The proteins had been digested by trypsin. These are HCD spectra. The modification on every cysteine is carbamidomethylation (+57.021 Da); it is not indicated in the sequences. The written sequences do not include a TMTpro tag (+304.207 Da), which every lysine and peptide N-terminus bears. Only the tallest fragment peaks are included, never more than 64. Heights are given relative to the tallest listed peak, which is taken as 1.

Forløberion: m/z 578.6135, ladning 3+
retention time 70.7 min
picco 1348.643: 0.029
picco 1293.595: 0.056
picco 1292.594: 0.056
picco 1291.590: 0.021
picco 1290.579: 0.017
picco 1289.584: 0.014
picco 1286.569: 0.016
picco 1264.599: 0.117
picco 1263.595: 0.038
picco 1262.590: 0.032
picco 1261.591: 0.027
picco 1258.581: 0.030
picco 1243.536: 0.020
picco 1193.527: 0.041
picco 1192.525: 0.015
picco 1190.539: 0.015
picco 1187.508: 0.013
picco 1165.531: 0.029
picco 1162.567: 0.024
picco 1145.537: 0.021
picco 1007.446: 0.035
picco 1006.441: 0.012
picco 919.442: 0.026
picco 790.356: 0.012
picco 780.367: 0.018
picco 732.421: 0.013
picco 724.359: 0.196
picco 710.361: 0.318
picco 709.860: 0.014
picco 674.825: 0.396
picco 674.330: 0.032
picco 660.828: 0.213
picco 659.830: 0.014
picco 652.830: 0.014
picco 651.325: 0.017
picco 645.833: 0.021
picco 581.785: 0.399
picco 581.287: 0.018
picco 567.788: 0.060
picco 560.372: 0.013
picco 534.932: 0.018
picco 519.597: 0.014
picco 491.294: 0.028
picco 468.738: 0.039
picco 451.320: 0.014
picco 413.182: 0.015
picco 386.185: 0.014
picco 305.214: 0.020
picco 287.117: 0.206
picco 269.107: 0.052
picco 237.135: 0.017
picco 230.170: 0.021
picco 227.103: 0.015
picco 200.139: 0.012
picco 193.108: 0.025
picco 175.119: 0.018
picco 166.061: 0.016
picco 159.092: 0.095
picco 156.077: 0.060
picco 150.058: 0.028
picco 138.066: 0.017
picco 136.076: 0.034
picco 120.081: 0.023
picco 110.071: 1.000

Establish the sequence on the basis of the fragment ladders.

The uncharged mass of the precursor at m/z 578.6135 (3+) is 1732.819 Da.

y ions: C-terminus first, starting mass water plus a proton (19.018):
y1 150.058: +131.040 = M
y2 287.117: +137.059 = H
y3 386.185: +99.068 = V
y? 1243.536: +857.351 = a gap of unknown composition
What remains between the final y ion and the whole peptide (MH+)? 490.29 = W with the terminal +304.21

b series from the N-terminal end, starting value H+ (1.007):
b1 491.294: +490.287 = W with the terminal +304.21
b2 651.325: +160.031 = C(+57.02)
b3 780.367: +129.042 = E
b? 1162.567: +382.200 = a gap of unknown composition
b? 1348.643: +186.076 = W
Spacing between the final b ion and MH+ minus water: 367.17 = a gap of unknown composition

Partial sequence: WCE[382.200]WVHM.

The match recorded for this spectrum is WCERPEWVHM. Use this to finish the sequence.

RPE accounts for the 382.200 gap (calc. 382.196).
Whole peptide: calculated 1732.814 Da, measured 1732.819.

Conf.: high
Ions assigned: immonium H (110.07); y1 (150.06); immonium W (159.09); internal PE (227.10); internal VH (237.14); y2-H2O (269.11); y2 (287.12); cleaved tag (305.21); y3 (386.19); internal PEW (413.18); b4++ (468.74); b1 (491.29); b6++ (581.79); b2 (651.33); b7++ (674.83); b8++ (724.36); b3 (780.37); b4-NH3 (919.44); b6-NH3 (1145.54); b6 (1162.57); y9 (1243.54); b7 (1348.64)